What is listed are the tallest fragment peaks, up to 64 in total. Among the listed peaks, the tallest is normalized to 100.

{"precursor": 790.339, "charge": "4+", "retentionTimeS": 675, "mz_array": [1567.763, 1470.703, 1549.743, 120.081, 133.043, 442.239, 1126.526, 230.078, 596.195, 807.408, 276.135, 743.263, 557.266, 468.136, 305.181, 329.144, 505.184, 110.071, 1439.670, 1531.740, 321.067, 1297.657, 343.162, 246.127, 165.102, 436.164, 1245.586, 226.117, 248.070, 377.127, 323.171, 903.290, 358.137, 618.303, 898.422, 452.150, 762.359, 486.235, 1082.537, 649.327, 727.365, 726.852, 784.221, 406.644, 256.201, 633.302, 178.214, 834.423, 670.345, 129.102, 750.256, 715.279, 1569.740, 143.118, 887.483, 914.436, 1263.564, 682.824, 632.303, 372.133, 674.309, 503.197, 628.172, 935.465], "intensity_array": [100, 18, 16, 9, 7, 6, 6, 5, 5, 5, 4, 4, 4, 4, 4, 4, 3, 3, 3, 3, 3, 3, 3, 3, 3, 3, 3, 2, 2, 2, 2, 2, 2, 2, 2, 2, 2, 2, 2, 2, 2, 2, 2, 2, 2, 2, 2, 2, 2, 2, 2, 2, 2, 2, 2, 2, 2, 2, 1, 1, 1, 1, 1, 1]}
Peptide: FQC(cam)C(cam)FC(cam)SC(cam)INDVPPQYFQHLDHTGK
ID confidence: near certain
Matched intensity: 77%
Cleavages seen: 15 of 24
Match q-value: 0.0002
Assignments:
m/z 1567.763: y13
m/z 1470.703: y12
m/z 1549.743: y13-H2O
m/z 120.081: imm(F)
m/z 133.043: imm(C(cam))
m/z 442.239: y4
m/z 230.078: internal ND
m/z 596.195: b4
m/z 807.408: y7
m/z 276.135: b2
m/z 743.263: b5
m/z 557.266: y5
m/z 468.136: internal C(cam)C(cam)F
m/z 305.181: y3
m/z 329.144: internal NDV
m/z 110.071: imm(H)
m/z 321.067: internal C(cam)C(cam)
m/z 343.162: internal IND
m/z 436.164: b3
m/z 1245.586: y10
m/z 226.117: internal PQ
m/z 248.070: internal C(cam)S
m/z 323.171: internal PPQ
m/z 903.290: b6
m/z 486.235: internal PPQY
m/z 1082.537: y9
m/z 726.852: y12-H2O^2+
m/z 633.302: internal PPQYF
m/z 670.345: y6
m/z 129.102: y1-H2O
m/z 935.465: y8

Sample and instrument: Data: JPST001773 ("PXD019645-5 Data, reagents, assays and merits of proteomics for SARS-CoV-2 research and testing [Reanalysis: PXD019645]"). The peptides come from proteins digested with trypsin. Instrument = Orbitrap Fusion Lumos.